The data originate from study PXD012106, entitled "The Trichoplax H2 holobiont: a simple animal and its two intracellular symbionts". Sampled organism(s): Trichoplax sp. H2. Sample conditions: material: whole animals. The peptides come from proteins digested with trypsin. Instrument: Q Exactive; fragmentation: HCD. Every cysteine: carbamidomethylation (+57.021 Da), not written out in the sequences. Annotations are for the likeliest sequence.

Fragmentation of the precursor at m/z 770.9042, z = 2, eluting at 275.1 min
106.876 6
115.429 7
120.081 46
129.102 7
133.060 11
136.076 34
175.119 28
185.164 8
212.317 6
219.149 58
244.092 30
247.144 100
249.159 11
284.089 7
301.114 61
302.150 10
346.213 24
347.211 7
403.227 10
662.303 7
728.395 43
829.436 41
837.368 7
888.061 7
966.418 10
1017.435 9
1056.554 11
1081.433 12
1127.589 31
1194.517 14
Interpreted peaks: 175.119 y1, 403.227 y3, 728.395 y6, 829.436 y7, 1056.554 y9, 1127.589 y10, 244.092 b2, 301.114 b3, 284.089 b3-NH3
Leading candidate: DQGLANITPLDLDR, 0.99
Elemental formula: C65H109N19O24 | Error: +3.0 ppm | Intensity explained: 40% | From protein: Amidohydrolase 3 domain-containing protein (TRIADDRAFT_62053, B3SCP8) | Residues: 376-389 | Residues whose order the peaks leave open: D1-Q2, N6-I7, P9-D11, L12-D13